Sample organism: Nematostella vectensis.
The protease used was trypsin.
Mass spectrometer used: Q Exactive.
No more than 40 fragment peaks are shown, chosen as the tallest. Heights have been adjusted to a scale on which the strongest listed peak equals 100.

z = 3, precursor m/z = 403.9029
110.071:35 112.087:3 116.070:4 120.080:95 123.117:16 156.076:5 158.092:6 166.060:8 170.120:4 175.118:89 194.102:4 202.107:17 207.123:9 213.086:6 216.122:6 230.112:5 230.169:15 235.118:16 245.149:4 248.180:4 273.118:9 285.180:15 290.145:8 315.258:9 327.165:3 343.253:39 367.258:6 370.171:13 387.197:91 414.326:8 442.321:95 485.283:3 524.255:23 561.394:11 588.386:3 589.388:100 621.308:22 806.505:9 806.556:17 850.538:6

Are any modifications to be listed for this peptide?
Yes, this peptide has a TMT 6/10/11-plex tag on the N-terminus.

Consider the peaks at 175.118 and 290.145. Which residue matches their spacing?
They sit 115.027 apart, and that matches aspartate (D) (residue mass 115.027).

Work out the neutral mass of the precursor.
By the relation M = (m/z − 1.00728) × 3, M is 1208.687 Da.

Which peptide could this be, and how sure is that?
- (tmt)-LVFPHPDR - 99%

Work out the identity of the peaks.
y1+ = 175.118 | y2+ = 290.145 | y3+ = 387.197 | y3++ = 194.102 | y4+ = 524.255 | y5+ = 621.308 | b1+ = 343.253 | b2+ = 442.321 | b3+ = 589.388 | y1-NH3+ = 158.092 | y2-NH3+ = 273.118 | y3-NH3+ = 370.171 | a1+ = 315.258 | a2+ = 414.326 | a3+ = 561.394 | internal PH-CO = 207.123 | internal PD = 213.086 | internal PH = 235.118 | immonium H = 110.071 | immonium R-NH3 = 112.087 | immonium F = 120.080 | cleaved tag = 230.169

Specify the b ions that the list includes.
b1, b2 and b3.

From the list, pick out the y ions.
y1, y2, y3, y4 and y5.

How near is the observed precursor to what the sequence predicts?
Error in ppm: 0.0 (calculated m/z 403.9029).